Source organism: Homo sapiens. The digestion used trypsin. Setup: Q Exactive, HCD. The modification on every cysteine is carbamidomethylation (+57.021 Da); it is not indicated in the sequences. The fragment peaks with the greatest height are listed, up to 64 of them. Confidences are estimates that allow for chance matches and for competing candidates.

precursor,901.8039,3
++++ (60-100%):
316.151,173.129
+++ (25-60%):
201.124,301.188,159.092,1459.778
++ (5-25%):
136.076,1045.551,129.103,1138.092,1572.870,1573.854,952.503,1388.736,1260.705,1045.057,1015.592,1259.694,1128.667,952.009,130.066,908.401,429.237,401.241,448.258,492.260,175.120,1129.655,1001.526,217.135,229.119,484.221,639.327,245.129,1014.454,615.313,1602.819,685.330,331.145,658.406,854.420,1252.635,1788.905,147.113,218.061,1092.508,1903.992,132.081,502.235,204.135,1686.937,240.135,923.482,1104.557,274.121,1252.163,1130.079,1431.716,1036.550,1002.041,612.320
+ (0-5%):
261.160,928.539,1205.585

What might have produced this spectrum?
SIDIWSVGCILAEMLSNRPIFPGK
Reliability: confident, 99%
Alternative assignments: none

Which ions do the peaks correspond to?
129.103,y(1)-H2O
147.113,y(1)
159.092,immonium W
173.129,a(2)
201.124,b(2)
204.135,y(2)
217.135,internal FP-CO
218.061,internal GC
229.119,internal ID
245.129,internal FP
261.160,internal IF
274.121,internal WS
301.188,y(3)
316.151,b(3)
331.145,internal GCI
401.241,a(4)
429.237,b(4)
448.258,y(4)
502.235,internal DIWS
615.313,b(5)
923.482,y(16) 2+
928.539,y(8)
952.009,y(17) 2+
952.503,y(17) 2+ isotope
1001.526,y(18) 2+
1036.550,y(19)-NH3 2+
1045.057,y(19) 2+
1045.551,y(19) 2+ isotope
1128.667,y(10)
1138.092,y(20) 2+
1252.163,y(22) 2+
1259.694,y(11)
1260.705,y(11) isotope
1388.736,y(12)
1459.778,y(13)
1572.870,y(14)

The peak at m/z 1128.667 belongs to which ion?
The signal at m/z 1128.667 corresponds to y(10), namely the last 10 residues (LSNRPIFPGK), charge 1+.

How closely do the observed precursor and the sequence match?
Compared with the calculated m/z (901.8047), the error amounts to -0.9 ppm.

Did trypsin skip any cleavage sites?
None were missed.

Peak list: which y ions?
y1, y2, y3, y4, y8, y10, y11, y12, y13, y14, y16, y17, y18, y19, y20 and y22.